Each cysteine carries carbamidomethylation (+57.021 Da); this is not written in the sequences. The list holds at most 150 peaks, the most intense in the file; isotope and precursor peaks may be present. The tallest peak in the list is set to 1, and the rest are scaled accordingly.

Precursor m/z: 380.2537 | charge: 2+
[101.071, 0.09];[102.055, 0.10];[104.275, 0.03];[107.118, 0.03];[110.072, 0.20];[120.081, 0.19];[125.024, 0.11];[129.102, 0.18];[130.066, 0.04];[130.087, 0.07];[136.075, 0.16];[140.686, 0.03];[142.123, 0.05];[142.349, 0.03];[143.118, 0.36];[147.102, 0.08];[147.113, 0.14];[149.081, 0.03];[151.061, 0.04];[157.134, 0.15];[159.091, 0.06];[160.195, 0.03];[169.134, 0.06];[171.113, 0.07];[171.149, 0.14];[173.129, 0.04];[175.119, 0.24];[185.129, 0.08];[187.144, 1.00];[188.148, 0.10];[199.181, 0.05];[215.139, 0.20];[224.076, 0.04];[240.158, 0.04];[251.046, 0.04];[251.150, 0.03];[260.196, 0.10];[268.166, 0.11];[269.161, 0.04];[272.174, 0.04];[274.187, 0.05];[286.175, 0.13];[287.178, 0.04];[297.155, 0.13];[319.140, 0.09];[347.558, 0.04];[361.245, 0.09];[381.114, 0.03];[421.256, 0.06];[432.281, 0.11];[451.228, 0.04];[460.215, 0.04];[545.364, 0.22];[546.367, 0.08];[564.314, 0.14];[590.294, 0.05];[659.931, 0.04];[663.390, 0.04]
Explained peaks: [(187.144, "a_2"), (545.364, "y_5"), (215.139, "b_2"), (129.102, "y_1-H2O"), (147.113, "y_1"), (286.175, "int IAT"), (432.281, "y_4"), (268.166, "int IAT-H2O"), (188.148, "a_2 13C"), (260.196, "y_2"), (361.245, "y_3"), (546.367, "y_5 13C"), (130.087, "y_1-NH3"), (287.178, "int IAT 13C")]
Candidate sequences:
1. TLIATLK 99%
Modifications: none
Precursor mass error: +3.5 ppm
Source protein: Cyclic nucleotide-binding domain-containing protein (CHLRE_16g674550v5, A0A2K3CVH6)
Protein's organism: Chlamydomonas reinhardtii
Neutral mass: 758.493 Da

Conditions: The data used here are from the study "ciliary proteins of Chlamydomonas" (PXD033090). The sample was obtained from Chlamydomonas reinhardtii. Sample details: strain: 21gr (CC-1690, mt+); genotype: wild type; material: cilia. For digestion, trypsin was used. Acquired on Q Exactive HF with HCD.